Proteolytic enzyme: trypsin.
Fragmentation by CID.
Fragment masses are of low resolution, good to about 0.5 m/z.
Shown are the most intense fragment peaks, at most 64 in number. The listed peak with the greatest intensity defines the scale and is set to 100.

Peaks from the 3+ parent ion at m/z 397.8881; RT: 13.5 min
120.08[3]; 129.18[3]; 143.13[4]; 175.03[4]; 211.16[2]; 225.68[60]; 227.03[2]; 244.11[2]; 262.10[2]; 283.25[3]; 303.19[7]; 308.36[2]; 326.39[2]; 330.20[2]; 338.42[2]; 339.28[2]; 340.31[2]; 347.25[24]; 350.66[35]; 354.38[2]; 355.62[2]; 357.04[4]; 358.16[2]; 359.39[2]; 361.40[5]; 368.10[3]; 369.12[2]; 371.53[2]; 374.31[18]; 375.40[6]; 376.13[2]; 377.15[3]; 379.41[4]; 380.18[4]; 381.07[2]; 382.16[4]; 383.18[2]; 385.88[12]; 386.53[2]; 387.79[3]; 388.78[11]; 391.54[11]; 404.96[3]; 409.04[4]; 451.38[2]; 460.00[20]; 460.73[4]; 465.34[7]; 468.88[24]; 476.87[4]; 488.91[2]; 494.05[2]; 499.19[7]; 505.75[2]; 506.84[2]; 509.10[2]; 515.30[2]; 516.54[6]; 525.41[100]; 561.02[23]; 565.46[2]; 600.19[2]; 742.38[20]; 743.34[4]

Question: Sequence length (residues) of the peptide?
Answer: The peptide has 10 residues.

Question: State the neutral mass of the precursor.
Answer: (m/z − 1.00728) × 3 = 1190.642 Da.

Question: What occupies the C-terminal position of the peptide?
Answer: It is arginine (R).

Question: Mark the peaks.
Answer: 175.03 -> y1 +R | 303.19 -> y2 +K | 225.68 -> y3^2 +F | 347.25 -> y5^2 +KD | 468.88 -> y7^2 +QD | 525.41 -> y8^2 +I | 350.66 -> y8^3 | 561.02 -> y9^2 +A | 374.31 -> y9^3 | 143.13 -> b2 +AA | 499.19 -> b5 +IQD | 742.38 -> b7 +KD | 460.00 -> y7-H2O^2 | 120.08 -> imm(F) | 743.34 -> b7 13C

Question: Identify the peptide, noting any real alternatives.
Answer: AAIQDKDFKR - 99%

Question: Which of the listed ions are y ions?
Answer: y1, y2, y3, y5, y7, y8 and y9.

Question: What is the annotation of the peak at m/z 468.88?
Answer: Ion: y7^2. m/z: 468.88. Corresponds to the last 7 residues (QDKDFKR), charge 2+.

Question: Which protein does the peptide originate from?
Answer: diphosphomevalonate decarboxylase (mvaD, A0A0H3K6I2), residues 222 to 231.

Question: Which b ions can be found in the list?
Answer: b2, b5 and b7.